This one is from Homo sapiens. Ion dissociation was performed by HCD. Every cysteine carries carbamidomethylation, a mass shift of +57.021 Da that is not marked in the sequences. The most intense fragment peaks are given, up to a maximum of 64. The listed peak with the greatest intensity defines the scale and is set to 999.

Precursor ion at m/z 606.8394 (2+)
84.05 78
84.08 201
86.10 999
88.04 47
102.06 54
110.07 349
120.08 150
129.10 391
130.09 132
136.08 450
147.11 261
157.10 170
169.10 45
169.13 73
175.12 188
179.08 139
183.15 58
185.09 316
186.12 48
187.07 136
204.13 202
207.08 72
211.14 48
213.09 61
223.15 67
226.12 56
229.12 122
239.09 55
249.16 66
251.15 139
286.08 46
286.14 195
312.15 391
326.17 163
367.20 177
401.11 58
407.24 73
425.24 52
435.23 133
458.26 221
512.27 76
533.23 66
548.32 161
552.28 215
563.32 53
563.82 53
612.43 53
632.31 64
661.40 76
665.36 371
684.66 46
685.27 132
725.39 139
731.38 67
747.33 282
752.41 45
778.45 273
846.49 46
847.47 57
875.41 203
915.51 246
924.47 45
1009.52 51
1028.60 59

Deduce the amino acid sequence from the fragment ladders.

Precursor m/z 606.8394, charge 2+, neutral mass 1211.664 Da.

y series | from C-terminus | start H2O + H+ (19.018):
y1 147.11: +128.09 = K
y2 204.13: +57.02 = G
y3 367.20: +163.07 = Y
y5 552.28: +185.08 = maybe A + N, or G + Q; order not shown
y6 665.36: +113.08 = L/I
y7 778.45: +113.09 = L/I
y8 915.51: +137.06 = H
y9 1028.60: +113.09 = L/I
From the final y ion to the whole peptide (MH+): 184.07 = maybe P + S; order not shown

Beginning at a proton (1.007), read the b ions from the N-terminus:
b2 185.09: +184.08 = maybe P + S; order not shown
b4 435.23: +250.14 = maybe H + L/I; order not shown
b5 548.32: +113.09 = L/I
b6 661.40: +113.08 = L/I
b8 846.49: +185.09 = maybe A + N, or G + Q; order not shown
Going from the last b ion to the whole peptide (MH+ minus water): 348.17 = residues not identified by this step

These singly charged ions give only part of the sequence: {184.08}LHLL{185.09}YGK. L is written for L/I.

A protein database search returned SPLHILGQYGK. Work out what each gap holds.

Gap 184.08 -> SP (184.085)
Gap 185.09 -> GQ (185.080)
The peptide's calculated mass is 1211.666 Da.

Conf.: high
Annotation: y1 +K at 147.11; y2 +G at 204.13; y3 +Y at 367.20; y5 +GQ at 552.28; y6 +L at 665.36; y7 +I at 778.45; y8 +H at 915.51; y8^2+ at 458.26; y9 +L at 1028.60; b2 +SP at 185.09; b4 +LH at 435.23; b5 +I at 548.32; b6 +L at 661.40; b8 +GQ at 846.49; y1-18 at 129.10; y1-17 at 130.09; y2-18 at 186.12; a2 at 157.10; a4 at 407.24; int. PL-28 at 183.15; int. PL at 211.14; int. LH-28 at 223.15; int. LH at 251.15; Q-17 immonium at 84.05; K-17 immonium at 84.08; L/I immonium at 86.10; H immonium at 110.07; Y immonium at 136.08